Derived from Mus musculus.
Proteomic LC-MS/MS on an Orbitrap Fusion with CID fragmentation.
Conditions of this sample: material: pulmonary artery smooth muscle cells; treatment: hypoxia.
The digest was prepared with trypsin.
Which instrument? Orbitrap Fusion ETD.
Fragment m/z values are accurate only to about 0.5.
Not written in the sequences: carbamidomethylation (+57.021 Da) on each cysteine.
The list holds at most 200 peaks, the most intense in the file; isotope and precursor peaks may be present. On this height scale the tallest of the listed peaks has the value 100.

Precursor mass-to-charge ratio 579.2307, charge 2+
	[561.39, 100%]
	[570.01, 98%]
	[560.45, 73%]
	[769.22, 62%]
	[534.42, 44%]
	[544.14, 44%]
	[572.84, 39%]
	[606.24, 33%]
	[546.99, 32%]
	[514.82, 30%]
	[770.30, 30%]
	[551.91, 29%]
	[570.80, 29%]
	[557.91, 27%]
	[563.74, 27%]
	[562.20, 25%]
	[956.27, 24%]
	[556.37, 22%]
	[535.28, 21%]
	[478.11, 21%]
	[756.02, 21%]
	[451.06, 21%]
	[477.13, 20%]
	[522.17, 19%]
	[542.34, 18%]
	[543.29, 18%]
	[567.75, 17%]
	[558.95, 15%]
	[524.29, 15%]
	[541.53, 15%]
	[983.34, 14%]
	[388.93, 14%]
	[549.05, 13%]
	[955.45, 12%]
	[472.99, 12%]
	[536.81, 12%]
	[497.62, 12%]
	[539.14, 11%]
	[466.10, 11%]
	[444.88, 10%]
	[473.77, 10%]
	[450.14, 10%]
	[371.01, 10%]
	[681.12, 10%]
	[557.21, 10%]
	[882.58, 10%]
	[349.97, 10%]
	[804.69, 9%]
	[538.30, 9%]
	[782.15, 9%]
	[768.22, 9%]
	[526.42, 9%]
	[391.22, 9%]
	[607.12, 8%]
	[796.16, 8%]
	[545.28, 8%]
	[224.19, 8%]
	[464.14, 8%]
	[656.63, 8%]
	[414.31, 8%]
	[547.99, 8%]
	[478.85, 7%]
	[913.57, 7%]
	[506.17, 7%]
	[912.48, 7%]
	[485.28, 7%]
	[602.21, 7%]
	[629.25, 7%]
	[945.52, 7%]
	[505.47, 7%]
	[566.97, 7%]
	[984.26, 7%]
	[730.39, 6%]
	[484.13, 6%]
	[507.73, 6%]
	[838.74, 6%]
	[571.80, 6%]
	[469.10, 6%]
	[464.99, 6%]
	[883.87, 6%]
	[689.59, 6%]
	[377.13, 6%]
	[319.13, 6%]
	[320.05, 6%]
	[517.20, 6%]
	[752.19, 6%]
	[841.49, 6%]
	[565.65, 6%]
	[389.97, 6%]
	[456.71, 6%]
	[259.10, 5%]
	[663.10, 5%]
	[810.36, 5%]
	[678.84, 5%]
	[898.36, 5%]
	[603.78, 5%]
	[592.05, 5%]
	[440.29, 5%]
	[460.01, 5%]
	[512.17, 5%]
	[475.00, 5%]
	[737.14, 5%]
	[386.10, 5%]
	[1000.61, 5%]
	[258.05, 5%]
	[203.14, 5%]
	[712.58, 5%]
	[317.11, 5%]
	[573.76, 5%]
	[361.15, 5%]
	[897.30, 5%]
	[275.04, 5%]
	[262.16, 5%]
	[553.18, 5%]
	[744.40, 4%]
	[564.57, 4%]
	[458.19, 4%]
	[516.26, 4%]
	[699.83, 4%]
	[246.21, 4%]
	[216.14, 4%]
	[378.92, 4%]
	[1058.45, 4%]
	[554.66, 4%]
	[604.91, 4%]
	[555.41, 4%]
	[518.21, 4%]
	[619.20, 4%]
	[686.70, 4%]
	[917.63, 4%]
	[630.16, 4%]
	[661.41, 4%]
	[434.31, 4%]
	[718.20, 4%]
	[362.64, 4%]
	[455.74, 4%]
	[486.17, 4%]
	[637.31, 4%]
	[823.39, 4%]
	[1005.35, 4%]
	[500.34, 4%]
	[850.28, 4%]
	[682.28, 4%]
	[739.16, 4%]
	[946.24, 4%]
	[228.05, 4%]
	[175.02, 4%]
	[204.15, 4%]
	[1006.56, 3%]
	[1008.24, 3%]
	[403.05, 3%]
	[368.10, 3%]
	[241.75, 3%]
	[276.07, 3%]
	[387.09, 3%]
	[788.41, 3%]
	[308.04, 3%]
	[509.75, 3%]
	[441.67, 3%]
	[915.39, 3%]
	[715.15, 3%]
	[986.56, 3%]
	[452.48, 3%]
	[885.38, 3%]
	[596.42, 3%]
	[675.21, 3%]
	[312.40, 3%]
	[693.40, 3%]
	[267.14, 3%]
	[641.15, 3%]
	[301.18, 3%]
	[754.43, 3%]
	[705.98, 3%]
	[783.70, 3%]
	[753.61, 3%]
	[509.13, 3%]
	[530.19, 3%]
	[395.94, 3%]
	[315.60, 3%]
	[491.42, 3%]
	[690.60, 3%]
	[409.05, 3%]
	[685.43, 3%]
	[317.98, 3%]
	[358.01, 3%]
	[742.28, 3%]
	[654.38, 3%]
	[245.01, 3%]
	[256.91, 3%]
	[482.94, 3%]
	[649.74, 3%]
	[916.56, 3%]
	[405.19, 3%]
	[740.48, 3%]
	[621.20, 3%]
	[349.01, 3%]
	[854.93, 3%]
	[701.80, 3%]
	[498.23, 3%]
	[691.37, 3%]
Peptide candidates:
- DSGEYECAAR (99%)
Modifications: only the fixed ones; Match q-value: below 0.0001; Protein: Platelet-derived growth factor receptor alpha (Pdgfra, P26618); Protein positions: 284-293; Taxon: Mus musculus
Interpreted peaks:
  317.11 y3
  371.01 b4-H2O
  388.93 b4
  477.13 y4
  478.11 y8++
  551.91 b5
  570.01 precursor-H2O++
  606.24 y5
  607.12 y5 M+1
  681.12 b6
  682.28 b6 M+1
  769.22 y6
  770.30 y6 M+1
  955.45 y8
  983.34 b9
  984.26 b9 M+1